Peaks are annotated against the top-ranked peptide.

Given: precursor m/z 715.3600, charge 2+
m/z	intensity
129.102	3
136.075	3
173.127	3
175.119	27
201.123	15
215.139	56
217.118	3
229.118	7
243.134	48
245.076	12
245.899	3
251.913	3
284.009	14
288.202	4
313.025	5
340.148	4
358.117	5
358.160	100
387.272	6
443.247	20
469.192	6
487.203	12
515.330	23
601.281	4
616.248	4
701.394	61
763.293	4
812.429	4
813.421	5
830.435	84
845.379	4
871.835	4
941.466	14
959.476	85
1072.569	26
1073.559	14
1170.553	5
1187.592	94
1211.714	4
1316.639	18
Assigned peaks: {"y1 +R": 175.12, "y2 +I": 288.20, "y3 +V": 387.27, "y4 +Q": 515.33, "y6 +GQ[Deamidated]": 701.39, "y7 +E": 830.44, "y8 +E": 959.48, "y9 +L": 1072.57, "y10 +D": 1187.59, "y11 +E": 1316.64, "b2 +IE": 243.13, "b3 +D": 358.16, "y7-H2O": 812.43, "y7-NH3": 813.42, "y8-H2O": 941.47, "y10-NH3": 1170.55, "b3-H2O": 340.15, "a2": 215.14, "int(DL-CO)": 201.12, "int(DL)": 229.12, "int(ED)": 245.08, "int(EDLE)": 487.20}
Peptide: IEDLEEGQ[Deamidated]QVIR [high]
Calculated mass: 1428.7096 Da
Error: -2.9 ppm
Protein match: Cytoskeleton-associated protein 5 (CKAP5, Q14008)
Residues: 1655-1666
Stretches of unproven order: G7-Q8

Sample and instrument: Sample from Homo sapiens. Digestion was done with trypsin. The data were collected using HCD fragmentation.